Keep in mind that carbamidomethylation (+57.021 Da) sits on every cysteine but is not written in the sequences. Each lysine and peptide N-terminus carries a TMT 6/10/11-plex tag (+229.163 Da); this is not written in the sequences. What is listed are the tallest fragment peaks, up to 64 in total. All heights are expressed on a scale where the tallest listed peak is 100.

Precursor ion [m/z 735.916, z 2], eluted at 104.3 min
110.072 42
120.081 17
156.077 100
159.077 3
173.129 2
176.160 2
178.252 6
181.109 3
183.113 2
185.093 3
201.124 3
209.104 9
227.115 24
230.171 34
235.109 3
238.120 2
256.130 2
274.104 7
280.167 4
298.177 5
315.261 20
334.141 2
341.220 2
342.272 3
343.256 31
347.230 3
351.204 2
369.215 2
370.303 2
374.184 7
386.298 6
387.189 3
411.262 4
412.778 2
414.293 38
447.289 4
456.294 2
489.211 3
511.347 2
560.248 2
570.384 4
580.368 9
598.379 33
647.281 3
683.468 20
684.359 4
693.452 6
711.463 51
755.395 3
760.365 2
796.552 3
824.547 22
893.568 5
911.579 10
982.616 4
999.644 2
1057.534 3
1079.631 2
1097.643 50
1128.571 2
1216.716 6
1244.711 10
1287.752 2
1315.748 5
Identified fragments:
156.077,y1
227.115,y2
374.184,y3
489.211,y4
560.248,y5
647.281,y6
760.365,y7
1057.534,y10
1128.571,y11
343.256,b1
414.293,b2
511.347,b3
598.379,b4
711.463,b5
824.547,b6
911.579,b7
982.616,b8
1097.643,b9
1244.711,b10
1315.748,b11
209.104,y2-H2O
580.368,b4-H2O
693.452,b5-H2O
893.568,b7-H2O
1079.631,b9-H2O
315.261,a1
386.298,a2
570.384,a4
683.468,a5
796.552,a6
1216.716,a10
1287.752,a11
159.077,internal-SA
173.129,internal-SI-CO
183.113,internal-SI-H2O
185.093,internal-PS
201.124,internal-SI
238.120,internal-APS-H2O
256.130,internal-APS
274.104,internal-SAD
280.167,internal-PSI-H2O
298.177,internal-PSI
334.141,internal-ADF
369.215,internal-APSI
387.189,internal-LSAD
411.262,internal-PSIL
110.072,immonium H
120.081,immonium F
230.171,cleaved tag
Best candidate: IAPSILSADFAH 99%
PTMs: only the fixed ones
Molecular formula: C65[13C]4H108N15[15N]O19
Calculated mass: 1469.8081 Da
Bonds covered: 11 of 11
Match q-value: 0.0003
Taxon: Desulfitobacterium hafniense

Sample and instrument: Taxon: Desulfitobacterium hafniense DCB-2. Digest: trypsin. Fragmentation: HCD; instrument: Orbitrap Fusion Lumos.